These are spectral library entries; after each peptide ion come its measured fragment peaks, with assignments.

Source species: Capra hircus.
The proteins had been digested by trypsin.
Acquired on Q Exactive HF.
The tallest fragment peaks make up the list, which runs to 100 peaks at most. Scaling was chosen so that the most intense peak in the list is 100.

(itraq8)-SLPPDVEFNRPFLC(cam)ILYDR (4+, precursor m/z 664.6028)
102.055 12 imm(E)
126.682 11
139.498 12
143.103 12
171.038 13
175.119 80 y1
201.183 20
203.183 19
213.087 37 int PD
227.423 100
249.883 16
310.142 22 int PPD
374.231 70
391.241 20
392.242 96 b1
413.718 12
477.332 34 a2
487.318 36 b2-H2O
505.323 92 b2
566.293 17 y4
679.378 20 y5
807.413 23 y12++
814.452 17 b5
871.950 25 y13++
872.434 15
921.476 27 y14++
978.995 26 y15++
979.488 42 y15++ 13C
1023.630 13
1027.504 42 y16++
1028.024 23
1196.612 35 y9
1859.792 15
1964.245 16
P(correct): 0.99

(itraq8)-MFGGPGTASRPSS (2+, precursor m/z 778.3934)
104.053 6 imm(M)
112.087 6 imm(R-NH3)
127.087 4
141.093 13
143.109 7
145.101 16
147.110 14
149.117 8
155.081 6
157.097 7
159.104 6
163.112 7
172.108 3
185.092 8
201.182 20
203.184 16
205.190 11
212.104 3 int GGP
219.192 8
221.195 7
223.201 4
227.114 5
228.135 3
238.118 5 int PGT-H2O
256.129 4 int PGT
272.125 3 y3-H2O
290.135 20 y3
295.142 3
304.226 7
305.209 16
327.166 3 int PGTA
352.162 3
363.130 3
365.135 4
408.254 16 a1
423.199 4
429.210 6 y4-NH3
436.248 51 b1
441.210 3
446.238 6 y4
499.231 4
528.271 3
533.271 5 y5
535.261 3
553.269 8
555.326 11 a2
570.276 4
583.318 13 b2
604.311 7 y6
610.294 3
630.272 2
633.832 4 b10++
640.338 8 b3
667.315 4
684.340 4
697.362 16 b4
705.350 4 y7
734.872 6
762.374 6 y8
769.388 3 parent-H2O++
772.374 3
803.420 3
814.395 3
831.406 6
842.403 4 y9-NH3
851.436 4 b6
859.429 15 y9
886.440 4
916.448 14 y10
924.485 3 a7
934.466 5 b7-H2O
952.477 4 b7
955.462 3 y11-H2O
956.445 3 y11-NH3
962.449 6
973.471 43 y11
1023.522 4 b8
1033.504 7
1058.538 3
1076.525 4
1102.538 5 y12-H2O
1118.535 3
1120.539 60 y12
1130.522 9
1164.546 12
1189.572 3
1207.566 6
1216.537 3
1221.583 3
1233.580 9
1251.579 100
1333.594 4
1335.590 5
1337.605 7
1389.653 3
1391.661 5
1395.659 5
1407.670 9
1409.677 16
1413.686 19
P(correct): 0.99

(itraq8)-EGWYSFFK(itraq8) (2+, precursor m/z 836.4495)
101.071 7
105.095 10
110.072 14
129.103 10
130.087 7
136.076 27 imm(Y)
139.087 36
141.092 27
141.465 5
143.108 17
145.101 28
147.110 42
149.117 29
157.098 19
159.091 29 imm(W)
159.106 9
163.111 17
165.118 10
170.102 7
171.197 7
171.229 6
175.118 6
188.111 7
191.105 6
192.159 9
201.181 95
203.184 79
204.190 4
205.191 81
205.214 5
219.192 39
221.194 31
223.201 36
227.429 31
229.120 7
233.131 8
235.107 6 int SF
251.143 8
267.151 6
294.314 5
304.225 5
305.207 24
323.223 6
373.153 6
406.257 17 a1
407.170 7 int GWY
431.177 9
434.251 100 b1
451.315 51 y1
491.271 73 b2
598.377 23 y2
633.367 8
649.358 81 a3
677.351 59 b3
745.452 11 y3
812.419 20 a4
832.485 15 y4
840.412 41 b4
899.452 8 a5
909.429 30 b5-H2O
927.451 33 b5
934.450 6
995.545 7 y5
1028.510 9
1046.523 20 a6
1056.507 10 b6-H2O
1074.509 20 b6
1221.589 8 b7
1238.642 10 y7
1349.691 9
1367.684 20
1511.791 9
P(correct): 0.99

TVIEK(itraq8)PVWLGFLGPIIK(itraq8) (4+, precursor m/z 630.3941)
101.071 7
127.086 15
128.107 4
129.102 8
130.065 8
139.087 22
141.091 7
141.103 3
145.101 7
147.109 13
149.116 21
155.081 23
157.097 6
159.091 40 imm(W)
169.133 25
171.112 3
173.128 100 a2
175.119 3
177.102 5
183.114 3 b2-H2O
183.149 48
185.165 4
196.108 3
197.128 27
201.123 50 b2
201.182 13
203.184 12
205.097 3
205.190 29
211.106 4
211.144 17
213.087 3
215.141 5
219.193 12
221.194 10
223.201 32
227.425 3
229.118 4
233.165 3
240.170 5
243.134 7
254.151 3
255.147 4
268.165 11 int LGP
272.176 11
273.161 3
282.702 3 y2++
300.171 11
305.208 27
312.170 3
314.208 9 b3
318.181 7 int LGF
338.223 4
342.203 2 int VIE
353.257 3
357.190 8 int WLG
375.205 3
383.208 26 int PVW
387.771 8 y4++
388.280 15
438.276 2 b5++
443.258 3
450.311 5
451.313 99 y1
461.297 8
468.295 3
476.268 4
496.291 9 int PVWL
504.259 3 int WLGF
525.324 4
529.318 3
545.323 3
553.312 9 int PVWLG
557.829 3
558.336 3
562.346 24
564.398 71 y2
590.340 25
609.365 2
657.418 4 int IEK(itraq8)-H2O
672.392 4
675.429 19 int IEK(itraq8)
677.484 12 y3
700.379 5 int PVWLGF
703.424 4
714.430 7 b10++
758.460 4
774.527 16 y4
802.491 3
831.555 15 y5
847.540 4
870.488 3
871.547 5
875.546 19 b5
944.624 4 y6
952.493 2
1049.540 4
1057.630 3
1071.667 5 b7
1148.735 5 y8
P(correct): 0.99